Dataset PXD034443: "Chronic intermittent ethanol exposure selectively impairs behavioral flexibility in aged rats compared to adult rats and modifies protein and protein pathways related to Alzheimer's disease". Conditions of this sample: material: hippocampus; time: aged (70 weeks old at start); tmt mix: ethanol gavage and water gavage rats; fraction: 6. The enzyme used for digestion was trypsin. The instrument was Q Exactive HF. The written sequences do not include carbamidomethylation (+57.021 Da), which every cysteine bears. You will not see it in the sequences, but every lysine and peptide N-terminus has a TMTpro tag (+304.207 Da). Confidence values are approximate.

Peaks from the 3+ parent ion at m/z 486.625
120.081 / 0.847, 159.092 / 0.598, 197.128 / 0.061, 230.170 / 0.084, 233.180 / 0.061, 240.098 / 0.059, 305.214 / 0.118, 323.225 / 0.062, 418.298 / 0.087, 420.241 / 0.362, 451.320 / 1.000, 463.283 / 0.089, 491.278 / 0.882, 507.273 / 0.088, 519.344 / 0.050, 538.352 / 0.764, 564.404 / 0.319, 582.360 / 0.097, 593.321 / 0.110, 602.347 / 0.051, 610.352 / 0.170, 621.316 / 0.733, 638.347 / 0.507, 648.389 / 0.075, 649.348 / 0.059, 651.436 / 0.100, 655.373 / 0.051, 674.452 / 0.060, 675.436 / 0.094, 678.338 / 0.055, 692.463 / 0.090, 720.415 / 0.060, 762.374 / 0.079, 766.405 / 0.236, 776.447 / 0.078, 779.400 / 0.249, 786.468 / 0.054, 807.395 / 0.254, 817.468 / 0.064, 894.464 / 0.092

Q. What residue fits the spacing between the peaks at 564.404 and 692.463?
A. The residue mass of glutamine (Q) is 128.059, which matches the gap of 128.059.

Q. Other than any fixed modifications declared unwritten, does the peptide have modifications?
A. Modifications to report: none.

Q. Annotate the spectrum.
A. 451.320 -> y1 | 491.278 -> b2 | 120.081 -> imm F | 638.347 -> b3 | 420.241 -> b1 | 564.404 -> y2 | 766.405 -> b4 | 610.352 -> a3 | 305.214 -> cleaved tag | 675.436 -> y3-NH3 | 894.464 -> b5 | 692.463 -> y3 | 463.283 -> a2 | 674.452 -> y3-H2O

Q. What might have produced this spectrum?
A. DAFQQIK (prob. 0.99)

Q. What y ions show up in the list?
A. y1, y2 and y3.

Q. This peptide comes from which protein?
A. Dipeptidyl peptidase 2 (Dpp7, Q9EPB1), residues 232 to 238.